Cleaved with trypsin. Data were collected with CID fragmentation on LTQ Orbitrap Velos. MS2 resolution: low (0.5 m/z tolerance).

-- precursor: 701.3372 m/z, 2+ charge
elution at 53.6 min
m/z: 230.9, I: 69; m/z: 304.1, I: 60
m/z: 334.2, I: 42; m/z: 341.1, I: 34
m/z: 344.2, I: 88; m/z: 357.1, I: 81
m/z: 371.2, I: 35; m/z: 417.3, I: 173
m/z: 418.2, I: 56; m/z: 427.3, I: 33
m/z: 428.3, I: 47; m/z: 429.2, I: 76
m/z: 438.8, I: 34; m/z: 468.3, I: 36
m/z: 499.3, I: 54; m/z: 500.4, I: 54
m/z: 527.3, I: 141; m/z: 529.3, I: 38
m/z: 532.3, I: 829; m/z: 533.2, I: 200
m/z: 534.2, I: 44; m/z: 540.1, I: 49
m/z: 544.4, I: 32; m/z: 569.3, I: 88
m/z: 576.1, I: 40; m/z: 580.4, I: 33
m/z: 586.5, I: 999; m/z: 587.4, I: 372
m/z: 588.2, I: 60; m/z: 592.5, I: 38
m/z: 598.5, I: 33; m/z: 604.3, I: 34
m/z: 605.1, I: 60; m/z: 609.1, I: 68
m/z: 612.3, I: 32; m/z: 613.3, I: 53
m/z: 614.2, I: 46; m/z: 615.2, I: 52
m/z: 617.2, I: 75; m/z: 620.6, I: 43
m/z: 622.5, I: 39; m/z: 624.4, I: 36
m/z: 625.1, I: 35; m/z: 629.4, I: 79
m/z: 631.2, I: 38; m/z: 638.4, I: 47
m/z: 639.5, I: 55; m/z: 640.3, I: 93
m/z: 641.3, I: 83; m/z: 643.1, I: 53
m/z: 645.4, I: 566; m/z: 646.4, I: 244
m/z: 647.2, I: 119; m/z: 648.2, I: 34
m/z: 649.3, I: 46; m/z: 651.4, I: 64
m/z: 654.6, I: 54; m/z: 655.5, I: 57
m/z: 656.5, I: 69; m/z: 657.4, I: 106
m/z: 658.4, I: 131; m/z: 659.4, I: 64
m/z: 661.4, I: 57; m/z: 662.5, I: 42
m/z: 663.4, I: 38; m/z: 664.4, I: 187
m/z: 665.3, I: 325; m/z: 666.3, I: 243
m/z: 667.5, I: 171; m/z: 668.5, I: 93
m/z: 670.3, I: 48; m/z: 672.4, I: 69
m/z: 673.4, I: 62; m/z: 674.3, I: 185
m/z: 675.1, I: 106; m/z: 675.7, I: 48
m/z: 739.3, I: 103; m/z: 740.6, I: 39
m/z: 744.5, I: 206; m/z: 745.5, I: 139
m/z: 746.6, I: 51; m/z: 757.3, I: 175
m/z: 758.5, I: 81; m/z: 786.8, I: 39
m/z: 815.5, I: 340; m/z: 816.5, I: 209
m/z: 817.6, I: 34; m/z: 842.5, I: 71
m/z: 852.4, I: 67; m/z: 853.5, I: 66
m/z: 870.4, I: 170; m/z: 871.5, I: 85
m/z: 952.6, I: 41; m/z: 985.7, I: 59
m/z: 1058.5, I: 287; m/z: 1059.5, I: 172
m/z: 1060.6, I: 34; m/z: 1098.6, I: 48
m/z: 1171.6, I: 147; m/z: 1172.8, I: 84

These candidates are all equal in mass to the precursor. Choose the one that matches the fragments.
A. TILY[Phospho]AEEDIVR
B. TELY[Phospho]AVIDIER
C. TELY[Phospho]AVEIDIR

B (TELY[Phospho]AVIDIER).

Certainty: 99%
Marked peaks:
  304.1 y2
  344.2 b3
  417.3 y3
  418.2 y3 isotope
  532.3 y4
  533.2 y4 isotope
  569.3 b4-H2O
  586.5 y9^2
  640.3 b5-H2O
  645.4 y5
  646.4 y5 isotope
  658.4 b5
  659.4 b5 isotope
  739.3 b6-H2O
  744.5 y6
  757.3 b6
  758.5 b6 isotope
  815.5 y7
  816.5 y7 isotope
  852.4 b7-H2O
  870.4 b7
  871.5 b7 isotope
  1058.5 y8
  1059.5 y8 isotope
  1098.6 b9
  1171.6 y9